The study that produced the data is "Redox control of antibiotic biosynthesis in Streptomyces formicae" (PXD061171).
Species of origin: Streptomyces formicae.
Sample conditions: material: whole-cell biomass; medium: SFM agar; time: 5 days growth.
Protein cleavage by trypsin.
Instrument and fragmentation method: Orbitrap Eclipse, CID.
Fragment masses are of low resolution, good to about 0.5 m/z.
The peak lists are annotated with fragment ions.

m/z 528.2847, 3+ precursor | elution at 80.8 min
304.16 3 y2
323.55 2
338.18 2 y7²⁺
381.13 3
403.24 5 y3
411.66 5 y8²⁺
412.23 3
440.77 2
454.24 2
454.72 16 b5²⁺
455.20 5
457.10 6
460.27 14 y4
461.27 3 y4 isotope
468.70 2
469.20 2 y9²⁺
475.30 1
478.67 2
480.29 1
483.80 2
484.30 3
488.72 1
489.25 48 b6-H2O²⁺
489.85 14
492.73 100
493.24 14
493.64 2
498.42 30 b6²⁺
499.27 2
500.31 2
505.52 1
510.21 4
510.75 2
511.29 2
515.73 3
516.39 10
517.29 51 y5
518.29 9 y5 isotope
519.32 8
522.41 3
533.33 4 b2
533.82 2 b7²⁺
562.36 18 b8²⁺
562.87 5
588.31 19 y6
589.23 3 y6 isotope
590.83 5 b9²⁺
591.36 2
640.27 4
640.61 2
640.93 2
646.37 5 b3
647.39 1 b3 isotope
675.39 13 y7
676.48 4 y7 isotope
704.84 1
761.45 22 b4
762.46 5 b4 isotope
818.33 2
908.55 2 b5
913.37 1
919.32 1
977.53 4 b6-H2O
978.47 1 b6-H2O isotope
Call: (+304.21)-DLLDFSAGGVER
Probability correct: 0.99
Modified residues: a TMTpro tag on the N-terminus; Theoretical neutral mass: 1581.8323 Da; Explained intensity: 57%; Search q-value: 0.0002; Precursor neutral mass: 1581.832 Da